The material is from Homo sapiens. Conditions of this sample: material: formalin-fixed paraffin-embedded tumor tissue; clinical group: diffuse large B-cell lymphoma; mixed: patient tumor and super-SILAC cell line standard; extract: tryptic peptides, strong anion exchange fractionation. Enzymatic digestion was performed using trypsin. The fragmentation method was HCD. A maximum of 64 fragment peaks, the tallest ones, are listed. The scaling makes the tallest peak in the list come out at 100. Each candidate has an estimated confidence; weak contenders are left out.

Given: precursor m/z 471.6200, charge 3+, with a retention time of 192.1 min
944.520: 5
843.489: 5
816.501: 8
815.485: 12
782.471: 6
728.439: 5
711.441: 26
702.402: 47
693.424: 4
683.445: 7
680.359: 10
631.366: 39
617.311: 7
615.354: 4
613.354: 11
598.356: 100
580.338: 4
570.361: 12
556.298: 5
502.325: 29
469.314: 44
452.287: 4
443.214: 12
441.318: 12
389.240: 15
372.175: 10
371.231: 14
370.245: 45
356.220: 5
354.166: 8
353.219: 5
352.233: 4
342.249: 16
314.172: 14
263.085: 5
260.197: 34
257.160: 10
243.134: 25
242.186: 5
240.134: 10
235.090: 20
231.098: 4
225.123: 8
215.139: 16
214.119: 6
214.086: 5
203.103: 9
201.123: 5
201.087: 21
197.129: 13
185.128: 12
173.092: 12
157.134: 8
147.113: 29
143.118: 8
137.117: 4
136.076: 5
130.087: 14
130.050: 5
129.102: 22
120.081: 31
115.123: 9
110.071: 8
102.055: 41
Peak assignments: y1 +K 147.113 | y2 +L 260.197 | y3 +E 389.240 | y4 +L 502.325 | y5 +E 631.366 | y6 +A 702.402 | y7 +L 815.485 | y8 +E 944.520 | b4 469.314 | b5 +E 598.356 | b6 +L 711.441 | b6^2+ 356.220 | b7 +A 782.471 | y1-18 129.102 | y1-17 130.087 | y2-18 242.186 | y3-18 371.231 | y5-18 613.354 | b4-17 452.287 | b5-18 580.338 | b6-18 693.424 | a4 441.318 | a5 570.361 | a6 683.445 | int LA-28 157.134 | int AE-28 173.092 | int LA 185.128 | int AE 201.087 | int IE-28 215.139 | int IE-18 225.123 | int IE 243.134 | int ELA 314.172 | int ELE-18 354.166 | int ELE 372.175 | int ELAE 443.214 | imm(E) 102.055
Assignment: KNLIELAELELK - firm, 99%
Chemical formula: C64H113N15O20 | Monoisotopic mass: 1411.8286 Da | Mass error: +6.7 ppm | Matched intensity: 72% | Cleavages seen: 8 of 11 | Taxon: Homo sapiens | Precursor neutral mass: 1411.838 Da